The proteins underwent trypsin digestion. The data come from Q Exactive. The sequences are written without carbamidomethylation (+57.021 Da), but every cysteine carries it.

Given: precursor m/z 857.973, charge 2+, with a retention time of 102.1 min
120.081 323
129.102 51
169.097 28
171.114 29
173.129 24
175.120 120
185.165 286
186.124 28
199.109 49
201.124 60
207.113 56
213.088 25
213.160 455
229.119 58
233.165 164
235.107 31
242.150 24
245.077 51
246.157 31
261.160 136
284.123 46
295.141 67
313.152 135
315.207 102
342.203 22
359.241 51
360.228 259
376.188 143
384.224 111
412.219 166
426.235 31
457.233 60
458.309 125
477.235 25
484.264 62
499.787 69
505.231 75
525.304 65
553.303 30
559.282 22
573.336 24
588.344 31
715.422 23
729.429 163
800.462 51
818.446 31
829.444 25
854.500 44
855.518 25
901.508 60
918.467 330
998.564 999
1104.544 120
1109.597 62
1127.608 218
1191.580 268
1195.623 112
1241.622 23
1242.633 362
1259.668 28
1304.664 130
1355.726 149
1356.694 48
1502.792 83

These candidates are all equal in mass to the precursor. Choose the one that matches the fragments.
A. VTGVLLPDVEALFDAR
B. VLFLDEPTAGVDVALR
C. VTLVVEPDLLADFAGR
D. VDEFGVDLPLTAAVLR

B, sequence VLFLDEPTAGVDVALR.

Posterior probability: 99%
Ion assignments: 120.081 is F immonium, 171.114 is VA internal, 175.120 is y1, 185.165 is a2, 199.109 is PT internal, 201.124 is LD-28 internal, 213.160 is b2, 229.119 is LD internal, 233.165 is LF-28 internal, 245.077 is DE internal, 261.160 is LF internal, 359.241 is y3, 360.228 is b3, 376.188 is FLD internal, 426.235 is PTAGV internal, 458.309 is y4, 499.787 is y10^2, 505.231 is FLDE internal, 573.336 is y5, 588.344 is b5, 729.429 is y7, 800.462 is y8, 901.508 is y9, 998.564 is y10, 1109.597 is y11-18, 1127.608 is y11, 1242.633 is y12, 1355.726 is y13, 1356.694 is b13, 1502.792 is y14